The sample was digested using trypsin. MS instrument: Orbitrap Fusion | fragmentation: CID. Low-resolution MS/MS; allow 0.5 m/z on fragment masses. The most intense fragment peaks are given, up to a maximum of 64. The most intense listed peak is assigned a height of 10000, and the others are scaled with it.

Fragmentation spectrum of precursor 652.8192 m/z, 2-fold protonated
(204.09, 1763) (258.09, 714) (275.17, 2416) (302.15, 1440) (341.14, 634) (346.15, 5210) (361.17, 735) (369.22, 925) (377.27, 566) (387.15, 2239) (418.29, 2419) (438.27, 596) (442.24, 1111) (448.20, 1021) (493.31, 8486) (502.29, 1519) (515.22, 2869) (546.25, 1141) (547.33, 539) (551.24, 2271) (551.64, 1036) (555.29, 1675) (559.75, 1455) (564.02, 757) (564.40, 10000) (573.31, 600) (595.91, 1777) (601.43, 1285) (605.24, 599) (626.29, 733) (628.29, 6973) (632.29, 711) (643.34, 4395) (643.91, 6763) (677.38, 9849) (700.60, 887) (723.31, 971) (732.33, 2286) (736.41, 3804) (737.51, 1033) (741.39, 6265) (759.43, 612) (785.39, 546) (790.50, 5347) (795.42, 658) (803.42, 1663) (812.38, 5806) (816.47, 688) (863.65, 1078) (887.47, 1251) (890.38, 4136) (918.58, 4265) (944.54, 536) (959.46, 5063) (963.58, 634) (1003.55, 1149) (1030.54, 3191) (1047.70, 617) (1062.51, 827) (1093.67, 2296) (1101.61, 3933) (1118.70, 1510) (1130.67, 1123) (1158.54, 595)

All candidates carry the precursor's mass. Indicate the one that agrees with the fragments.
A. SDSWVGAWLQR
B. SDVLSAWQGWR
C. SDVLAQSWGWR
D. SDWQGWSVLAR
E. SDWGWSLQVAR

Candidate B, SDVLSAWQGWR.

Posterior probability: 0.98
Peak labels:
643.91 parent-H2O++
741.39 b7-H2O
890.38 y7
418.29 y3
732.33 y5
387.15 a4
555.29 b6-H2O
803.42 y6
502.29 b5
302.15 b3
887.47 b8
1003.55 y8
546.25 y4
1130.67 b10
361.17 y2
759.43 b7
573.31 b6
785.39 y6-H2O
547.33 y4 isotope
944.54 b9